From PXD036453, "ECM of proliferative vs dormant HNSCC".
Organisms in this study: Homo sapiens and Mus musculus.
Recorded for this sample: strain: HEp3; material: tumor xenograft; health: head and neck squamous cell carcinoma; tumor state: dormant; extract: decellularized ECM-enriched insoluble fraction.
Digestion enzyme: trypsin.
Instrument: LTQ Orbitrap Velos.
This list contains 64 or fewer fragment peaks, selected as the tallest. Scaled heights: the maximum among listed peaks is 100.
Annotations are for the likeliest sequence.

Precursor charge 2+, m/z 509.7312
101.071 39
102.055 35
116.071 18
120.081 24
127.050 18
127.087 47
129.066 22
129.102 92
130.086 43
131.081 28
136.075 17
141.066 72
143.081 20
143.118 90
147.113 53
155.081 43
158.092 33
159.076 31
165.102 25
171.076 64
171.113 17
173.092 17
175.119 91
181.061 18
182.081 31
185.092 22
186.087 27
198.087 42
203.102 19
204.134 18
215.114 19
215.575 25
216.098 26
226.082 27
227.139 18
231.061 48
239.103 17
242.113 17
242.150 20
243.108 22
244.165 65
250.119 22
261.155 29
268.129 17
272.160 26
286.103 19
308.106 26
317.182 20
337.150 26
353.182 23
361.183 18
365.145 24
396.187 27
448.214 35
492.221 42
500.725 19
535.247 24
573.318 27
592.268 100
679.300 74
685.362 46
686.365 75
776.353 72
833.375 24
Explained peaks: 175.119 = y1 +R; 361.183 = y3 +GE; 448.214 = y4 +S; 535.247 = y5 +S; 268.129 = y5++; 592.268 = y6 +G; 679.300 = y7 +S; 776.353 = y8 +P; 833.375 = y9 +G; 186.087 = b1 +(cam)-Q; 243.108 = b2 +G; 226.082 = b2-NH3; 158.092 = a1; 215.114 = a2; 500.725 = prec-H2O++; 242.113 = internal GPS; 101.071 = imm(Q); 102.055 = imm(E)
Leading candidate: (cam)-QGPSGSSGER
Match confidence: good, 90%
PTMs: carbamidomethylation on the N-terminus
Chemical formula: C38H63N15O18
Calculated monoisotopic mass: 1017.4476 Da
Precursor mass error: +0.3 ppm
Matched intensity: 31%
Bond coverage: 8 of 9
Protein match: Collagen alpha-1(I) chain (Col1a1, P11087)
Precursor neutral mass: 1017.448 Da
Order not fixed by the main ion series: G8-E9